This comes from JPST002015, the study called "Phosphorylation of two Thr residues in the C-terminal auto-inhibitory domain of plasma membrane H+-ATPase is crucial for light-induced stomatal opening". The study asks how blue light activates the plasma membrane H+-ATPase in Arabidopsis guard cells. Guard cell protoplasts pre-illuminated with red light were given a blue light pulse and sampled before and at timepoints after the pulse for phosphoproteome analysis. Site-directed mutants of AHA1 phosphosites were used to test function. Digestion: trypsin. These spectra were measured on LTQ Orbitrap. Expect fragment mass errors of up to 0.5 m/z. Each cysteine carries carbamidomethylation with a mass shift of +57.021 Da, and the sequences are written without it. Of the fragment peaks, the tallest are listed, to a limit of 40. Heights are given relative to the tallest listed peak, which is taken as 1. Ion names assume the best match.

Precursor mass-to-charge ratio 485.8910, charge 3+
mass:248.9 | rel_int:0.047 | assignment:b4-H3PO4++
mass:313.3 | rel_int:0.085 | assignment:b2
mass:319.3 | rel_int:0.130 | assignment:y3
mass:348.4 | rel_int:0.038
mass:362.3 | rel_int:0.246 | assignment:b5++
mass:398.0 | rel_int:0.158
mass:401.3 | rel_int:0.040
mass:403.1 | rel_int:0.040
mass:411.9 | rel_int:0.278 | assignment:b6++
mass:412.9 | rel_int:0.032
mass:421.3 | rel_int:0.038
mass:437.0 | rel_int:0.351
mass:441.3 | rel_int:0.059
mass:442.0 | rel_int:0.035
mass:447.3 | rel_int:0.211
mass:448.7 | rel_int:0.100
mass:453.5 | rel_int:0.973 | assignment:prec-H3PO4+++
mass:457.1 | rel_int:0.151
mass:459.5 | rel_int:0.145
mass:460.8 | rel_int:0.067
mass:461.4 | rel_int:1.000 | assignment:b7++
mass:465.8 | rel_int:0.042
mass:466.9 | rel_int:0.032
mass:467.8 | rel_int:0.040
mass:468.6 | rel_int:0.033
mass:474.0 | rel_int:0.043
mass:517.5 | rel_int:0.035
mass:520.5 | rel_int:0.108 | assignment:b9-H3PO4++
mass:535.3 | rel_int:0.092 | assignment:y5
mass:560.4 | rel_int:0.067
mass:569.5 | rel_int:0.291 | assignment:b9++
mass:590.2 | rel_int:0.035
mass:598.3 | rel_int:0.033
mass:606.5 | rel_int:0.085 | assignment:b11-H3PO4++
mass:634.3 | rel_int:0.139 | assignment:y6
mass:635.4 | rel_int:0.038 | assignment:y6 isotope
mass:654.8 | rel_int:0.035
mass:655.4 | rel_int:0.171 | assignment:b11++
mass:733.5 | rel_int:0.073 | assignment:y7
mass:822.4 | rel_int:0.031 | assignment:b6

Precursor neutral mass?
1454.651 Da; that is (m/z − 1.00728) times 3.

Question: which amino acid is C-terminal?
Residue: lysine (K).

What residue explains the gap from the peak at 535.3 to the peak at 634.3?
The gap amounts to 99.0; the matching residue is valine (V) at residue mass 99.1.

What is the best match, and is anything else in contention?
RRS[+79.9663]NEVVTDGDK (almost certain, 99%)

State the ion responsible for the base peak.
m/z 461.4 = b7++; the first 7 residues (RRSNEVV), charge 2+.

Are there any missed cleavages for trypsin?
2, C-terminal to R1 and R2.

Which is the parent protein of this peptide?
Phosphatidate cytidylyltransferase 1 (CDS1, O04928), residues 21 to 32.

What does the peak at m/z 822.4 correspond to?
m/z 822.4 is assigned as b6, that is, the first 6 residues (RRSNEV), charge 1+.